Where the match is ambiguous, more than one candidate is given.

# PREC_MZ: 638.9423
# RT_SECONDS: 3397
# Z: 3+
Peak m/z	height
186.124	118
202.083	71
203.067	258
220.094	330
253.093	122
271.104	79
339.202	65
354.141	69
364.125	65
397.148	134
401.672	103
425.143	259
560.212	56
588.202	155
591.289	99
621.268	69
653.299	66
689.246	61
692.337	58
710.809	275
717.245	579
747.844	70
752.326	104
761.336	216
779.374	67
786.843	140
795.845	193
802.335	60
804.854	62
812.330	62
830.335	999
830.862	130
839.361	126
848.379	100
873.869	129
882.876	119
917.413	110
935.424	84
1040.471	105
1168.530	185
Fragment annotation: 830.335 -> b(7), 717.245 -> b(6), 220.094 -> y(2), 710.809 -> b(12)^2, 425.143 -> b(4), 203.067 -> y(2)-NH3, 761.336 -> b(13)^2, 795.845 -> b(14)-H2O^2, 1168.530 -> b(10), 588.202 -> b(5), 397.148 -> a(4), 839.361 -> b(15)-H2O^2, 253.093 -> internal DH, 882.876 -> b(16)-H2O^2, 1040.471 -> b(9), 752.326 -> b(13)-H2O^2, 591.289 -> internal PIQHD, 202.083 -> y(2)-H2O, 354.141 -> internal HDT, 653.299 -> b(11)^2, 339.202 -> internal PIQ, 812.330 -> b(7)-H2O, 804.854 -> b(14)^2, 802.335 -> a(7), 692.337 -> internal PIQHDT, 560.212 -> a(5)
Peptide candidates: {"DGDHYEIPIQHDTSSSN": "99%"}
Mods: none
Chemical formula: C79H115N23O33
Precursor mass error: +1.2 ppm
Intensity explained: 78%
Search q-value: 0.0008
Protein match: HSP20-1 (RvY_01018-1, A0A1D1UF75)
Position in protein: 172-188
Peptide ends: one end was not made by the enzyme
Order taken from the database: D1-H4, P8-I9, S16-N17

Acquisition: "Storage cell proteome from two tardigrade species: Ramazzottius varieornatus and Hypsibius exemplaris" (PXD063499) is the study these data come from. Species listed for the study: Ramazzottius varieornatus and Hypsibius exemplaris. The sample: material: storage cells; treatment: starved 48 h. Digestion protease: trypsin. Measured on Orbitrap Exploris 480 (HCD).